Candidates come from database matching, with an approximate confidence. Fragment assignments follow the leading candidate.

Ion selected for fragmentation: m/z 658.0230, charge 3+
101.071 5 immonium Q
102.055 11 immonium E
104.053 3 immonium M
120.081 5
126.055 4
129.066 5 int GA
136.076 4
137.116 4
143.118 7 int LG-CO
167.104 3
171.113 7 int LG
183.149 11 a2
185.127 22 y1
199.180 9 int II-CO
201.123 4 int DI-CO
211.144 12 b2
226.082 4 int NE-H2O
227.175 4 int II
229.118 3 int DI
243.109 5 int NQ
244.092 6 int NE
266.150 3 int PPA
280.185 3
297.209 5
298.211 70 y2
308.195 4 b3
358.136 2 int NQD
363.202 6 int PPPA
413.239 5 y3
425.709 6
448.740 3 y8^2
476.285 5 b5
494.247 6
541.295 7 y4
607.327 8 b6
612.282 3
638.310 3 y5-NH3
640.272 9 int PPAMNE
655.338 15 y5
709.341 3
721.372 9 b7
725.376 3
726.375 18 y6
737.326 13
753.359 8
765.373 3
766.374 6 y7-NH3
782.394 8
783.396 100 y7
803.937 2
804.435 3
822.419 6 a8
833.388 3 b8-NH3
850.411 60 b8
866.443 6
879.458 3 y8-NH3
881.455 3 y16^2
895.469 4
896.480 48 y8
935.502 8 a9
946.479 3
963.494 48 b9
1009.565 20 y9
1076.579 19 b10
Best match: IPPPAMNEIILGANQDIR[Label:13C(6)15N(4)]
Reliability: 99%
Alternatives: none found
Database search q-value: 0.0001
Organism: Homo sapiens
Measured neutral mass: 1971.047 Da
Order not shown by the fragments: I1-P2, P4-A5

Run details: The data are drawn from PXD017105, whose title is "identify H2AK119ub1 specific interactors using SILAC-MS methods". Sample organism: Homo sapiens. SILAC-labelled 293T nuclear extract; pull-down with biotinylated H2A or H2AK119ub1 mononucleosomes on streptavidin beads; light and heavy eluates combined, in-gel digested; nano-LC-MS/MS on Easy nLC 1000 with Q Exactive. Recorded for this sample: strain: HEK293T; material: nuclear extract pull-down; extract: mononucleosome pull-down, in-gel digest; bait: H2AK119ub1 mononucleosome and unmodified H2A mononucleosome mixed. The proteins were cleaved with trypsin. Data were collected with HCD fragmentation on Q Exactive.